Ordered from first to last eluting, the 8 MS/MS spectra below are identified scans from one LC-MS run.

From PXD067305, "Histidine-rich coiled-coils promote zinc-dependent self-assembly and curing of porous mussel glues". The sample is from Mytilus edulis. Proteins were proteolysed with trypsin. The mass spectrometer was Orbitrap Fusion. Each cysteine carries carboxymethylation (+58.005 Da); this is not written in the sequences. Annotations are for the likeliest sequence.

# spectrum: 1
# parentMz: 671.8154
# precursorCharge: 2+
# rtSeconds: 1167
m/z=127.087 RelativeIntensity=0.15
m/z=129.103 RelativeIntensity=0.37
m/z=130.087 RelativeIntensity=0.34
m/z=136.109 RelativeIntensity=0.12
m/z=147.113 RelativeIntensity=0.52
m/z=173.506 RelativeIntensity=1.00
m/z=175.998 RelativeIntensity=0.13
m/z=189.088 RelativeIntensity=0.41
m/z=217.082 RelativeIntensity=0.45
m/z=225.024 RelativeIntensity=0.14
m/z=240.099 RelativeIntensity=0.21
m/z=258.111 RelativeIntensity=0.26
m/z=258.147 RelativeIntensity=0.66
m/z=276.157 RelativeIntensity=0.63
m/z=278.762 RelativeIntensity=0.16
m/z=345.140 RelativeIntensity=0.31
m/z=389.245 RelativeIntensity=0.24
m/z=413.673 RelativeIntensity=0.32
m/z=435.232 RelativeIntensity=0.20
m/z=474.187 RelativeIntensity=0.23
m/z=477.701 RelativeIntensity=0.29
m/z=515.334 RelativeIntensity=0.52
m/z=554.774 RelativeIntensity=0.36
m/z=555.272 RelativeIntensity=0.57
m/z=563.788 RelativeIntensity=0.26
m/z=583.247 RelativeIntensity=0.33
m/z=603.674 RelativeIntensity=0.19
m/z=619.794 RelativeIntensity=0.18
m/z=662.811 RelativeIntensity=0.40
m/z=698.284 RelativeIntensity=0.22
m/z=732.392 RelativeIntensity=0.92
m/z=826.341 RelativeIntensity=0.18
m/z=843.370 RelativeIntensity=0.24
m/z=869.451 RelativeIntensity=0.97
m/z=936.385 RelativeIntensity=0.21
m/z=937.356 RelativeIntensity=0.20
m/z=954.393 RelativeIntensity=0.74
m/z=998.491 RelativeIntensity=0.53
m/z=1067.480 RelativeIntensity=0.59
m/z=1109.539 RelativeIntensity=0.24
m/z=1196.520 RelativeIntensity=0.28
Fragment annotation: 129.103 is y1-H2O | 130.087 is y1-NH3 | 147.113 is y1 | 189.088 is a2 | 217.082 is b2 | 240.099 is internal EQ-H2O | 258.111 is internal EQ | 258.147 is y2-H2O | 276.157 is y2 | 345.140 is b3 | 389.245 is y3 | 413.673 is b7++ | 435.232 is y7++ | 474.187 is b4 | 477.701 is b8++ | 554.774 is y9-H2O++ | 555.272 is y9-NH3++ | 563.788 is y9++ | 619.794 is y10-NH3++ | 662.811 is prec-H2O++ | 698.284 is b6 | 732.392 is y6 | 826.341 is b7 | 869.451 is y7 | 936.385 is b8-H2O | 937.356 is b8-NH3 | 954.393 is b8 | 998.491 is y8 | 1067.480 is b9 | 1109.539 is y9-NH3 | 1196.520 is b10
Top hit: SEQEHSQQIEK
Posterior probability: 0.99
Monoisotopic mass: 1341.6161 Da; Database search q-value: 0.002; Precursor neutral mass: 1341.616 Da

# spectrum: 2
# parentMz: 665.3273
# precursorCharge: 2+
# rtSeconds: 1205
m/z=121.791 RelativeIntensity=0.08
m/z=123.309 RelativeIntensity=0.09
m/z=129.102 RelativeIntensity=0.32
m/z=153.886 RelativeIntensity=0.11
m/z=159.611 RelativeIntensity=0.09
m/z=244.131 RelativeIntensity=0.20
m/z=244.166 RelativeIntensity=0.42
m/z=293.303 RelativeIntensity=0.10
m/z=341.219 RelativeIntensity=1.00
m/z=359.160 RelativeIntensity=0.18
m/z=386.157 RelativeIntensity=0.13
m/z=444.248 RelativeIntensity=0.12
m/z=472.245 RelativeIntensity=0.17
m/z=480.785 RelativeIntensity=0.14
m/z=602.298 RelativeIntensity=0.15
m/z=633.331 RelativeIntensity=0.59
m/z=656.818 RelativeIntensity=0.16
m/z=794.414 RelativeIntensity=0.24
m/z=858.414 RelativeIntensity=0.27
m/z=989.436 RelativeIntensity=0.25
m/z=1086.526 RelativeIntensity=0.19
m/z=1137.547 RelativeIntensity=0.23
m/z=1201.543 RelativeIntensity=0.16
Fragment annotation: 129.102 is y1-H2O | 244.131 is b2 | 244.166 is y2 | 341.219 is y3 | 359.160 is b3 | 444.248 is a4 | 472.245 is b4 | 602.298 is y5 | 633.331 is prec-CH4SO++ | 656.818 is prec-NH3++ | 794.414 is y7-CH4SO | 858.414 is y7 | 989.436 is b8 | 1086.526 is y9 | 1201.543 is y10
Top hit: KDDIQQM[Oxidation]NPPK
Posterior probability: 0.90
Other possibilities: KDDLQQM[Oxidation]NPPK (0.05)
Leucine and isoleucine cannot be told apart here.
Monoisotopic mass: 1328.6395 Da; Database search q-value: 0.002; Precursor neutral mass: 1328.640 Da

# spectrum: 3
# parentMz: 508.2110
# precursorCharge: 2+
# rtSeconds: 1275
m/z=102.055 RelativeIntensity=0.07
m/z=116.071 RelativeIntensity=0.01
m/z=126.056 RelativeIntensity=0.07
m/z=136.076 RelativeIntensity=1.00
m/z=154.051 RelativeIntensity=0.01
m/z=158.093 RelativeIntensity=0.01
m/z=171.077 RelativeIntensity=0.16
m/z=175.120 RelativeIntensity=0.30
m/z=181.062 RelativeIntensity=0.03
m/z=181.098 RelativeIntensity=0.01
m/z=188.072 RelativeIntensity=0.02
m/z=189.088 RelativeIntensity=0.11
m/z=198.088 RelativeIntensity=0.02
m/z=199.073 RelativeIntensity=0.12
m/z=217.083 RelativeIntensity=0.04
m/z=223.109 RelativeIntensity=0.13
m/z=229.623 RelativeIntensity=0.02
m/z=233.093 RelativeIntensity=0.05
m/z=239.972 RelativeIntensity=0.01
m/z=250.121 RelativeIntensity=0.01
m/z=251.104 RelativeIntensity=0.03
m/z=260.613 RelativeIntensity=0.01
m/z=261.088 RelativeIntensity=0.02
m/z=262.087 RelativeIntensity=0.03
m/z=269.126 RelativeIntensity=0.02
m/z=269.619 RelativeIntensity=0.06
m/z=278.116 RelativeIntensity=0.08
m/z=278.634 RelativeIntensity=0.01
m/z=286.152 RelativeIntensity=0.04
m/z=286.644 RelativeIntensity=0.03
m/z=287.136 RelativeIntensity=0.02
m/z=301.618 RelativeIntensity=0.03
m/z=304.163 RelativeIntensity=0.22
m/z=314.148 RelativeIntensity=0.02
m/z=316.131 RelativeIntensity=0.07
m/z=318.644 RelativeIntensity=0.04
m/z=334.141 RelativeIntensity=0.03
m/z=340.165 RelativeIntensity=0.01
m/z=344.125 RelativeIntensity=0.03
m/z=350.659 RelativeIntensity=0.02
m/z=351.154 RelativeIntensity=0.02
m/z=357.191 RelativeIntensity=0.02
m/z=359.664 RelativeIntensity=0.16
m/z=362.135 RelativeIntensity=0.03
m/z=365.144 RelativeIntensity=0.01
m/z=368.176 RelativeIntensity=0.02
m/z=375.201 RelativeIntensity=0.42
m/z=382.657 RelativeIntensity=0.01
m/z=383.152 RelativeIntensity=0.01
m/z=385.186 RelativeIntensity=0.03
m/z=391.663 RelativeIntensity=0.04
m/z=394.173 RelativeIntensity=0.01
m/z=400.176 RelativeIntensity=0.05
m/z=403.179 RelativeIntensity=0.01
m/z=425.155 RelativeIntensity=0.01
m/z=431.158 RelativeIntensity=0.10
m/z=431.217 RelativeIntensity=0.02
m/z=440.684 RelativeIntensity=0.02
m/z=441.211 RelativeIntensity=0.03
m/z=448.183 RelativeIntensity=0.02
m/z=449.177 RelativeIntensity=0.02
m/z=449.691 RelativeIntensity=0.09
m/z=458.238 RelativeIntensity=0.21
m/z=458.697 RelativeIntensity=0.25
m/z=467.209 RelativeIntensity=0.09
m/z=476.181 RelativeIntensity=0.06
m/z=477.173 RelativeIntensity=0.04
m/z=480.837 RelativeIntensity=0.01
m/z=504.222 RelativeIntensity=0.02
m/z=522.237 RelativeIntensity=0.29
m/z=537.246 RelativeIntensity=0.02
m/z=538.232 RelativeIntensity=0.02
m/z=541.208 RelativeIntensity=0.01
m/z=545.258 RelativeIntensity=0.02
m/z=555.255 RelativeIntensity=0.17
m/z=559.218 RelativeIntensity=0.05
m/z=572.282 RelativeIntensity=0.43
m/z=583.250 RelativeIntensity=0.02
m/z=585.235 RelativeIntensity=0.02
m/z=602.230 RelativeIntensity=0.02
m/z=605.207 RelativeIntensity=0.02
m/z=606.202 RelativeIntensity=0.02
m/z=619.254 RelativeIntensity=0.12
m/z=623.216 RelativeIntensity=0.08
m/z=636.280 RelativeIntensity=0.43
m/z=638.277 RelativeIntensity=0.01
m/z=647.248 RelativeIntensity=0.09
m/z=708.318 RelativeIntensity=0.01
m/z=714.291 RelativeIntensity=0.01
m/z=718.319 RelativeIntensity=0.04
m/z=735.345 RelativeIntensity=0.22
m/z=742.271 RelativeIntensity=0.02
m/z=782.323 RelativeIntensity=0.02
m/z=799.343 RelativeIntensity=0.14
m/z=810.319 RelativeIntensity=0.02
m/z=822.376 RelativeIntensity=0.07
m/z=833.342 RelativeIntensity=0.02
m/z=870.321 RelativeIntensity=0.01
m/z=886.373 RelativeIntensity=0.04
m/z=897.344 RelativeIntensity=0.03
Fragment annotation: 102.055 is a1 | 136.076 is Imm-Y | 158.093 is y1-NH3 | 175.120 is y1 | 189.088 is a2 | 199.073 is b2-H2O | 217.083 is b2 | 223.109 is internal SY-CO | 233.093 is internal SY-H2O | 250.121 is internal YN-CO | 251.104 is internal SY | 262.087 is internal NM[Oxidation] | 278.116 is internal YN | 286.152 is y2-H2O | 286.644 is y5-CH4SO++ | 287.136 is y2-NH3 | 304.163 is y2 | 318.644 is y5++ | 357.191 is y3-H2O | 362.135 is b3-H2O | 368.176 is y6-CH4SO++ | 375.201 is y3 | 391.663 is y6-NH3++ | 400.176 is y6++ | 458.238 is y4-CH4SO | 476.181 is b4-H2O | 504.222 is y4-H2O | 522.237 is y4 | 572.282 is y5-CH4SO | 619.254 is y5-NH3 | 623.216 is b5-H2O | 636.280 is y5 | 735.345 is y6-CH4SO | 782.323 is y6-NH3 | 799.343 is y6 | 822.376 is y7-CH4SO | 886.373 is y7
Top hit: ESYNM[Oxidation]AER
Posterior probability: 0.99
Monoisotopic mass: 1014.4077 Da; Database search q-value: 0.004; Source protein: MYH6_7 (MEDL_36678, A0A8S3SV11); Precursor neutral mass: 1014.407 Da

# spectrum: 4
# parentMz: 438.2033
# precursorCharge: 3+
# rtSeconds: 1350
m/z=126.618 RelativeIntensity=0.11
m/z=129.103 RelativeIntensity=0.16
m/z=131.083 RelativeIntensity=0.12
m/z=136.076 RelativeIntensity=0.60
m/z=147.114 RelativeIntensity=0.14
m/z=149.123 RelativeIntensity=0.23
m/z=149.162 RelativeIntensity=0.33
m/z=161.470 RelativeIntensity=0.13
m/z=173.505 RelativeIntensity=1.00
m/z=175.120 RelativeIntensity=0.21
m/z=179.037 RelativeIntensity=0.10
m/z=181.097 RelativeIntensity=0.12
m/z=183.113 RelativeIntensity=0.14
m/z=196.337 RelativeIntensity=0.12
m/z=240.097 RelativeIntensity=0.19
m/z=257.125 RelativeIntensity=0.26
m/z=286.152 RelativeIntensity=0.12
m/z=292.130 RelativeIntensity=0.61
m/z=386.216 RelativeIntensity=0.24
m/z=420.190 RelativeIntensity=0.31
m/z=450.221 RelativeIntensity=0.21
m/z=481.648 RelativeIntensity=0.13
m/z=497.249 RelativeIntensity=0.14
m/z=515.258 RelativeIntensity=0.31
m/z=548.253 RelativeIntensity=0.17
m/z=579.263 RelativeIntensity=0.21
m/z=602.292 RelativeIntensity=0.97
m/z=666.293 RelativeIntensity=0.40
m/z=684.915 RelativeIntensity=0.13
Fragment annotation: 136.076 is Imm-Y | 175.120 is y1 | 286.152 is y2-NH3 | 292.130 is b2 | 386.216 is y3-CH4SO | 420.190 is b3 | 450.221 is y3 | 515.258 is y4-CH4SO | 548.253 is b4 | 579.263 is y4 | 602.292 is y5-CH4SO | 666.293 is y5
Top hit: YQQQVSEM[Oxidation]QR
Posterior probability: 0.99
Monoisotopic mass: 1311.5877 Da; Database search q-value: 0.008; Source protein: MYH6_7 (MEDL_36678, A0A8S3SV11); Precursor neutral mass: 1311.588 Da

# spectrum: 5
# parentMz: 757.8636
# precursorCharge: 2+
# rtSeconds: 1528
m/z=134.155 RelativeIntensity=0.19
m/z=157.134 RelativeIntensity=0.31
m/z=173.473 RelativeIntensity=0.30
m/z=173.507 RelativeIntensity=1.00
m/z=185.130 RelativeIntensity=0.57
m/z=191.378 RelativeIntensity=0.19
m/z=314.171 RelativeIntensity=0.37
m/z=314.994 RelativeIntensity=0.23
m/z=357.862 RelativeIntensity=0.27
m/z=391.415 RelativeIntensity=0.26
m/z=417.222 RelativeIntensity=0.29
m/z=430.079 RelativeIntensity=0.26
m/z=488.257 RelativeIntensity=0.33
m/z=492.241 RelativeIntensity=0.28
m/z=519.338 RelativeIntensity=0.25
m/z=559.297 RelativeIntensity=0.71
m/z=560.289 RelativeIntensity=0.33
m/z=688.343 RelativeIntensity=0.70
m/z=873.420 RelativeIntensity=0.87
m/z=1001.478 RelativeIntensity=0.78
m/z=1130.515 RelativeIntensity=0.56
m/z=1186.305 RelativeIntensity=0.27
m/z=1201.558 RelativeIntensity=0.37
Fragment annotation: 157.134 is a2 | 185.130 is b2 | 314.171 is b3 | 417.222 is y3 | 488.257 is y4 | 492.241 is y9-H2O++ | 559.297 is y5 | 688.343 is y6 | 873.420 is y8 | 1001.478 is y9 | 1130.515 is y10 | 1201.558 is y11
Top hit: LAEAEQNAEAANQR
Posterior probability: 0.99
Monoisotopic mass: 1513.7121 Da; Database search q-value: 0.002; Source protein: MYH6_7 (MEDL_36671, A0A8S3SYT5); Precursor neutral mass: 1513.713 Da

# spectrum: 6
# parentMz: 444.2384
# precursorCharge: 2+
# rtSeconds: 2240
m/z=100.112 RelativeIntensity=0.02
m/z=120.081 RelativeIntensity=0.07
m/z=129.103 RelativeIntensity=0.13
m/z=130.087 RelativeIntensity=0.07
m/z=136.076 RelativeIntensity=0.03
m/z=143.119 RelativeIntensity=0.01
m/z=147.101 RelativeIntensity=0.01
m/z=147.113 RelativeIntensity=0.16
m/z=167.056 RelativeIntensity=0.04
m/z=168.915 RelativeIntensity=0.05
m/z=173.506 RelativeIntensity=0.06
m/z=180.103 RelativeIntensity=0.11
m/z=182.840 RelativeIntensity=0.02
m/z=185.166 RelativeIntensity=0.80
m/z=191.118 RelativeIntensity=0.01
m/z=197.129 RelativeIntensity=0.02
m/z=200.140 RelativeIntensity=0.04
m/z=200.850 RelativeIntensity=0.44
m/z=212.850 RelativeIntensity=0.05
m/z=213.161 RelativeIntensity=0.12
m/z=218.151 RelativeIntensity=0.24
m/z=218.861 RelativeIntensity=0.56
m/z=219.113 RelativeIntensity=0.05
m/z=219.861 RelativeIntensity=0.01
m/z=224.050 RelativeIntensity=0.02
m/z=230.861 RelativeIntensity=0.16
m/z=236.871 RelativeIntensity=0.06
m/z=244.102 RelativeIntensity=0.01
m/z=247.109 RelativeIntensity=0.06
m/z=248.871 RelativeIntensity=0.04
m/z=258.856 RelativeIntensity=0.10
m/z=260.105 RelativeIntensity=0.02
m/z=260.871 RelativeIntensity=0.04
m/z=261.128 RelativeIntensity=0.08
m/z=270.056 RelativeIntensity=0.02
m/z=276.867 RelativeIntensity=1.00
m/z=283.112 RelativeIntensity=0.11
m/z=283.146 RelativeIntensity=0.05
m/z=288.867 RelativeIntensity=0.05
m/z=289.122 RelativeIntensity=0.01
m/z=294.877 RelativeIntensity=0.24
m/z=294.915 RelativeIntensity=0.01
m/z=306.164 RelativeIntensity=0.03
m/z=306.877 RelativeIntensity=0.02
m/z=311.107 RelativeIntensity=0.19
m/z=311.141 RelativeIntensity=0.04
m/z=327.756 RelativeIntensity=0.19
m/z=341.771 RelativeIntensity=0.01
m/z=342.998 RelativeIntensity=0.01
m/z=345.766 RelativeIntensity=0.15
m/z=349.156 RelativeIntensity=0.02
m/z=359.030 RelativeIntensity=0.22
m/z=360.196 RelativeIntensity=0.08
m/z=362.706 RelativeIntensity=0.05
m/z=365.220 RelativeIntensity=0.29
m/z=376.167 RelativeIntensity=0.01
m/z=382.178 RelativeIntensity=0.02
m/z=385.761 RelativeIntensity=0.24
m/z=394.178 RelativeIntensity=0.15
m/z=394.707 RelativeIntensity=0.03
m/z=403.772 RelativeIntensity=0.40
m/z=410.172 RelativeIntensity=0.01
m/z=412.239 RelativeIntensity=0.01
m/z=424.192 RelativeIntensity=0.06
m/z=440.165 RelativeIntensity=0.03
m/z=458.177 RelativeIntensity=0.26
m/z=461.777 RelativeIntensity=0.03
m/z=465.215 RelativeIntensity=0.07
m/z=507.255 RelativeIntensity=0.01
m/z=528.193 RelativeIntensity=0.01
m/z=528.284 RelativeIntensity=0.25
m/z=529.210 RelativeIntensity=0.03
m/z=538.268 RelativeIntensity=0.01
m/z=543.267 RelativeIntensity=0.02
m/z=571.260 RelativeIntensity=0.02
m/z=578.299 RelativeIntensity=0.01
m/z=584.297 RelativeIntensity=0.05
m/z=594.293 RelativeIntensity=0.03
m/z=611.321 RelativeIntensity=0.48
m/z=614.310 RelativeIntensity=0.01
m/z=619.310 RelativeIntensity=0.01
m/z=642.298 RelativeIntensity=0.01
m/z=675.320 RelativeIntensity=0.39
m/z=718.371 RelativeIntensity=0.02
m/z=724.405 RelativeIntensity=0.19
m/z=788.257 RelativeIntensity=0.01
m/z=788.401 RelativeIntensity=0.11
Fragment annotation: 120.081 is Imm-F | 129.103 is y1-H2O | 130.087 is y1-NH3 | 136.076 is Imm-Y | 147.113 is y1 | 185.166 is a2 | 200.140 is y2-H2O | 213.161 is b2 | 218.151 is y2 | 360.196 is b3 | 362.706 is y6-CH4SO++ | 365.220 is y3 | 382.178 is internal YFA | 394.707 is y6++ | 412.239 is prec-CH4SO++ | 424.192 is internal IM[Oxidation]Y | 458.177 is internal M[Oxidation]YF | 528.284 is y4 | 529.210 is internal M[Oxidation]YFA | 571.260 is internal IM[Oxidation]YF | 611.321 is y5-CH4SO | 675.320 is y5 | 724.405 is y6-CH4SO | 788.401 is y6
Top hit: VIM[Oxidation]YFAK
Posterior probability: 0.99
Monoisotopic mass: 886.4623 Da; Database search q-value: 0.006; Precursor neutral mass: 886.462 Da

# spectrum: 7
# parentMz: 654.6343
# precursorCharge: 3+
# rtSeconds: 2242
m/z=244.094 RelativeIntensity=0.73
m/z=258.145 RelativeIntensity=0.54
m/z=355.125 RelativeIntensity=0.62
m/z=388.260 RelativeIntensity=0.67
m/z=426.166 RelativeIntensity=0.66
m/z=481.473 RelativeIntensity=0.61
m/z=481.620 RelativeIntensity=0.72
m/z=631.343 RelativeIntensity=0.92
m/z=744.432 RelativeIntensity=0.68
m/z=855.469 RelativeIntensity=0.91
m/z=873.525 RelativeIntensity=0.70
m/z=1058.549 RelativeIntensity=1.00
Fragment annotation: 244.094 is internal QD | 258.145 is y2-NH3 | 355.125 is b3-NH3 | 388.260 is y3 | 426.166 is b4-NH3 | 631.343 is y5 | 744.432 is y6 | 855.469 is y7-NH3 | 1058.549 is y9
Top hit: QQDAANEM[Oxidation]ADQIDQLQK
Posterior probability: 0.90
Monoisotopic mass: 1960.8796 Da; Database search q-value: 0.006; Source protein: MYH6_7 (MEDL_36678, A0A8S3SV11); Precursor neutral mass: 1960.881 Da

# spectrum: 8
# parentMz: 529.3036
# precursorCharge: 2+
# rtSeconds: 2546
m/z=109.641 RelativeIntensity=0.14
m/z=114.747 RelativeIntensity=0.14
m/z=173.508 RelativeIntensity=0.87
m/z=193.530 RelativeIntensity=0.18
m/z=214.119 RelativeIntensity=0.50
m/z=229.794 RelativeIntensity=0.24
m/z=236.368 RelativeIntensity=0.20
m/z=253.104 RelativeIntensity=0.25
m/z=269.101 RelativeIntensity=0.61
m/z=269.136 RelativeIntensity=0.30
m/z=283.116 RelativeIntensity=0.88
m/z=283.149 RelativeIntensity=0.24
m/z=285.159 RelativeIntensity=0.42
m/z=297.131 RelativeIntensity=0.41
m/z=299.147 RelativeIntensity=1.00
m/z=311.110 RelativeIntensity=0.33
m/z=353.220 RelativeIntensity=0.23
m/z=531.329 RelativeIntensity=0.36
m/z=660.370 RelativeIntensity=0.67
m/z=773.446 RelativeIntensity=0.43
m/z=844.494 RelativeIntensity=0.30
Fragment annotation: 214.119 is b2 | 285.159 is b3 | 531.329 is y5 | 660.370 is y6 | 844.494 is y8
Top hit: VNALEATLAR
Posterior probability: 0.90
Monoisotopic mass: 1056.5928 Da; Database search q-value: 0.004; Source protein: CROCC (MEDL_23925, A0A8S3RK99); Precursor neutral mass: 1056.593 Da